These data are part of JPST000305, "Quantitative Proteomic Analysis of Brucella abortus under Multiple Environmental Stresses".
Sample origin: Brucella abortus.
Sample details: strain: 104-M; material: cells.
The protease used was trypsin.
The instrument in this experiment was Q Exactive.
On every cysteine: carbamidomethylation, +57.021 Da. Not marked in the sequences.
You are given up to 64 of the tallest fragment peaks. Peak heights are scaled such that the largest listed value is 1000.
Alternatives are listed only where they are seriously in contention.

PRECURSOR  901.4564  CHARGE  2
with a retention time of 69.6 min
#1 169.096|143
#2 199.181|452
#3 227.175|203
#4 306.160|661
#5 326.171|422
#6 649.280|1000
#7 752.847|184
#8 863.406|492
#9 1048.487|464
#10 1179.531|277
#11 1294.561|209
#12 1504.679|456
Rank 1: LIAPLDMNATLPMDMR - 99%
PTMs: none | Chemical formula: C77H132N20O23S3 | Calculated mass: 1800.8936 Da | Precursor mass error: +2.6 ppm | Intensity explained: 100% | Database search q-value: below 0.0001
Annotated peaks:
int. AP: 169.096
a(2): 199.181
b(2): 227.175
y(2): 306.160
int. PLD: 326.171
y(5): 649.280
y(13)^2: 752.847
y(7): 863.406
y(9): 1048.487
y(10): 1179.531
y(11): 1294.561
y(13): 1504.679